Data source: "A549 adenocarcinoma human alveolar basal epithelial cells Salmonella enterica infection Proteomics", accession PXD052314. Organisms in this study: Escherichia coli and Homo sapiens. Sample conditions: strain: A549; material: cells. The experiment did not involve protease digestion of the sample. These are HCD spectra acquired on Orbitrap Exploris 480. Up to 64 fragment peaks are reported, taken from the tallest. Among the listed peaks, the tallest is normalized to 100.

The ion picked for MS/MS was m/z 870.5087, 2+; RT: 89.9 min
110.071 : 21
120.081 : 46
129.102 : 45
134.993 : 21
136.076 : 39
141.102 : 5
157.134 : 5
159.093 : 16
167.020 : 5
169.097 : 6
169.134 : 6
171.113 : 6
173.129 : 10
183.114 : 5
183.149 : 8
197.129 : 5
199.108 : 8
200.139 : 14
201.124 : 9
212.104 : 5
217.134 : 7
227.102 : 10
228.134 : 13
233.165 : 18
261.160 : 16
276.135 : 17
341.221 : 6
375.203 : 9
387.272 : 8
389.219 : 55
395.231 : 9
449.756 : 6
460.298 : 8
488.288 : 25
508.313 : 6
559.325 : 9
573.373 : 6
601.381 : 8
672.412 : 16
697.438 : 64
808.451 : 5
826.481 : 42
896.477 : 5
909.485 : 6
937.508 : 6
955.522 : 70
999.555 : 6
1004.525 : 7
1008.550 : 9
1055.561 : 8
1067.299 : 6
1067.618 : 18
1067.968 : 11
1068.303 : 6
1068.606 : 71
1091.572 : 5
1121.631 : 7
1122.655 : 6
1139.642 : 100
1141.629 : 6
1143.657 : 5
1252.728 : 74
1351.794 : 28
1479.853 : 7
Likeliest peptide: LFQVLALEEPNVRVL
Reliability: confident
PTMs: none
Molecular formula: C81H134N20O22
Calculated mass: 1738.9982 Da
Precursor error: +2.7 ppm
Intensity explained: 66%
Backbone bonds with an ion: 9 of 14
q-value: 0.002
Protein: Sepiapterin reductase (SPR, P35270)
Residues the ladder does not order: L1-F2, P10-V12, R13-L15
Peak annotations:
- y3 +RVL, 387.27
- y6 +PNV, 697.44
- y7 +E, 826.48
- y8 +E, 955.52
- y9 +L, 1068.61
- y10 +A, 1139.64
- y11 +L, 1252.73
- y12 +V, 1351.79
- y13 +Q, 1479.85
- b2 +LF, 261.16
- b3 +Q, 389.22
- b4 +V, 488.29
- b6 +LA, 672.41
- y8-H2O, 937.51
- y10-H2O, 1121.63
- a2, 233.17
- internal EP-CO, 199.11
- internal QV-CO, 200.14
- internal PN, 212.10
- internal EP, 227.10
- internal QV, 228.13
- internal FQ, 276.14
- internal QVL, 341.22
- internal FQV, 375.20
- imm(F), 120.08